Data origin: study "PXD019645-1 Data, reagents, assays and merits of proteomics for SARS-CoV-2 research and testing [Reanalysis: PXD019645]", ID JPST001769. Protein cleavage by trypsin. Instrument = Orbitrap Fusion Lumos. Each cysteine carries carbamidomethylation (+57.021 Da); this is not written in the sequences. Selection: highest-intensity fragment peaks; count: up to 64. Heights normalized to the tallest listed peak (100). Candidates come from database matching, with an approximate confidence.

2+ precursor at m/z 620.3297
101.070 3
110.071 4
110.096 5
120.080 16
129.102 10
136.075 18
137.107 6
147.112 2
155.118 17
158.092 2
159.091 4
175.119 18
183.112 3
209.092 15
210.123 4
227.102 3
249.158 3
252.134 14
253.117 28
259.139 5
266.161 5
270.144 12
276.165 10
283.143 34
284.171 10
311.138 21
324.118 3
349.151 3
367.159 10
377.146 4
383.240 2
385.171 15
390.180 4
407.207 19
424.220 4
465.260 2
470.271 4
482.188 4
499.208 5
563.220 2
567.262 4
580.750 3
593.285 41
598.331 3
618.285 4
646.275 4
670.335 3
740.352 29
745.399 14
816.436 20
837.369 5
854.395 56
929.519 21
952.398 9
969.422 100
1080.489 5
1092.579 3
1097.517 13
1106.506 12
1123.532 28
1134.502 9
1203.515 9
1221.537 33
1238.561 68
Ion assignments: y1 +K = 147.11 | y2 +H = 284.17 | y3 +V = 383.24 | y4 +S = 470.27 | y5 +Q = 598.33 | y6 +F = 745.40 | y7 +A = 816.44 | y8 +L = 929.52 | y8^2 = 465.26 | y9 +Y = 1092.58 | b2 +FY = 311.14 | b3 +L = 424.22 | y1-18 = 129.10 | y2-18 = 266.16 | a2 = 283.14 | immonium Q = 101.07 | immonium H = 110.07 | immonium F = 120.08 | immonium Y = 136.08
Candidate: FYLAFQSVHK, 0.99
Modifications: none; Chemical formula: C61H86N14O14; Precursor mass error: +0.0 ppm; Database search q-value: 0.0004